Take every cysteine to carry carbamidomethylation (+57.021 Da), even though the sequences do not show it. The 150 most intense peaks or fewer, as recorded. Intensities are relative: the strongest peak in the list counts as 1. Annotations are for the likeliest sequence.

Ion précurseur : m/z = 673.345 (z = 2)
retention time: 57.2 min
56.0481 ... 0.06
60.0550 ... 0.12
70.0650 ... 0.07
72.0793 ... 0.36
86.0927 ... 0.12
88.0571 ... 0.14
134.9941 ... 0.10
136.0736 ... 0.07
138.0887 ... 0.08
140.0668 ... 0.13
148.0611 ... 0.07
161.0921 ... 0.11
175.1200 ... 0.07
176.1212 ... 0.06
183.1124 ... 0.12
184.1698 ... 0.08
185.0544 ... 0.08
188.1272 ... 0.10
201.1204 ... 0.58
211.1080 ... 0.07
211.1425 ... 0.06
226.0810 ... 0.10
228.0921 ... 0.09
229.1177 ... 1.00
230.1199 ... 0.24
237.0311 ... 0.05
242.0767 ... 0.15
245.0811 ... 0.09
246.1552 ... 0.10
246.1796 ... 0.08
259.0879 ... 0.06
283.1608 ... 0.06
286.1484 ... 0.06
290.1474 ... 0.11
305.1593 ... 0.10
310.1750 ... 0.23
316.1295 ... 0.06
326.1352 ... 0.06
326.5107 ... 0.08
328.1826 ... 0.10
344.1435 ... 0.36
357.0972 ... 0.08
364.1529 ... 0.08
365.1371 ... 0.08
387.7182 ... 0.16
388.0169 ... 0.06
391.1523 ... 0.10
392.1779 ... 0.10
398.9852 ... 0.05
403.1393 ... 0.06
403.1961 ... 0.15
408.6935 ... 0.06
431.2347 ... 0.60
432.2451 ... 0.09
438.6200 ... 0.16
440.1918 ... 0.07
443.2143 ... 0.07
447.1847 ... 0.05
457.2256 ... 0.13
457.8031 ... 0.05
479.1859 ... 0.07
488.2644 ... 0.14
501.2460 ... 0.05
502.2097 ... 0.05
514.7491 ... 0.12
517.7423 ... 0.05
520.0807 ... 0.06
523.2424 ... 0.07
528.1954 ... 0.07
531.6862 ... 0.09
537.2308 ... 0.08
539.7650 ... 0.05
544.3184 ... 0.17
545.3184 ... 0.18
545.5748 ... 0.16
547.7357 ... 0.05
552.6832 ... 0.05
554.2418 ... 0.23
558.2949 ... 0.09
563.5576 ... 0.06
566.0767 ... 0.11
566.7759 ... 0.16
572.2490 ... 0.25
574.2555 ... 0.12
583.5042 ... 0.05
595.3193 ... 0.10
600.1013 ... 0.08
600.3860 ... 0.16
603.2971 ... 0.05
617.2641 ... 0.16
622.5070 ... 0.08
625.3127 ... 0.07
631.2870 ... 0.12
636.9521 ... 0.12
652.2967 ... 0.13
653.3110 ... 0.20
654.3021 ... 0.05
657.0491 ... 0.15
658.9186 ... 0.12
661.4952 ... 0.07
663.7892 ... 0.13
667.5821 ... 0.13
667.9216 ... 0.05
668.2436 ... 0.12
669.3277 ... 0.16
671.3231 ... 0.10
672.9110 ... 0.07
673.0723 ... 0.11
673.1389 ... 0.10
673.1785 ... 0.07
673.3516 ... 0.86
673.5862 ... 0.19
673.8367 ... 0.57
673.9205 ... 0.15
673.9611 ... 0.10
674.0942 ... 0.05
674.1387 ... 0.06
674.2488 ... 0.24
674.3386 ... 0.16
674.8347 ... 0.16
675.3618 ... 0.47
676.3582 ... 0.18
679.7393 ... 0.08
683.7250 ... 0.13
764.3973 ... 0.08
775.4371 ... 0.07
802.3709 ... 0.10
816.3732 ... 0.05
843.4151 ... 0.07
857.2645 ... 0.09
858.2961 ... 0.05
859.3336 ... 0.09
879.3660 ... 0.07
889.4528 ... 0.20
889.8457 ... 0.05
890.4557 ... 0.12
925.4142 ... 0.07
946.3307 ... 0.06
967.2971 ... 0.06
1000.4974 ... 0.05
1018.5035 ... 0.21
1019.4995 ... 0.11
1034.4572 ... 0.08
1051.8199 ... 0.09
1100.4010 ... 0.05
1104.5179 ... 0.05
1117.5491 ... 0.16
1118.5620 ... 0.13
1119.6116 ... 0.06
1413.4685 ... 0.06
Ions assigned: 175.1200 -> y1, 246.1552 -> y2, 431.2347 -> y4, 544.3184 -> y5, 675.3618 -> y6, 387.7182 -> y7++, 889.4528 -> y8, 1018.5035 -> y9, 1117.5491 -> y10, 229.1177 -> b2, 328.1826 -> b3, 457.2256 -> b4, 572.2490 -> b5, 671.3231 -> b6, 802.3709 -> b7, 1000.4974 -> y9-H2O, 501.2460 -> y9-NH3++, 211.1080 -> b2-H2O, 310.1750 -> b3-H2O, 554.2418 -> b5-H2O, 653.3110 -> b6-H2O, 201.1204 -> a2, 326.1352 -> VED-H2O internal, 344.1435 -> VED internal, 443.2143 -> VVED internal, 72.0793 -> Imm-V, 230.1199 -> b2 iso1, 890.4557 -> y8 iso1, 1019.4995 -> y9 iso1, 1118.5620 -> y10 iso1
Candidate sequences:
1. EVVEDVMLGQAR - very high, 99%
Modified residues: none | Monoisotopic mass: 1344.6708 Da | Explained intensity: 35% | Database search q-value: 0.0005 | Precursor neutral mass: 1344.675 Da

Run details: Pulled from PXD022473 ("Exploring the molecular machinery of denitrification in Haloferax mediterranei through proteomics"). Source organism: Haloferax mediterranei ATCC 33500. The sample: strain: R-4 (ATCC 33500); material: membrane fraction (detergent micelles); genotype: wild type; treatment: anaerobic with 50 mM nitrate (denitrifying); time: 6 days anaerobic incubation; medium: 20% salt water with 0.5% yeast extract; extract: Triton X-100 solubilised membrane proteins; method: reversed-phase peptide LC, positive ESI QTOF, Auto MS/MS. The peptides result from digestion with trypsin. Ions fragmented via CID.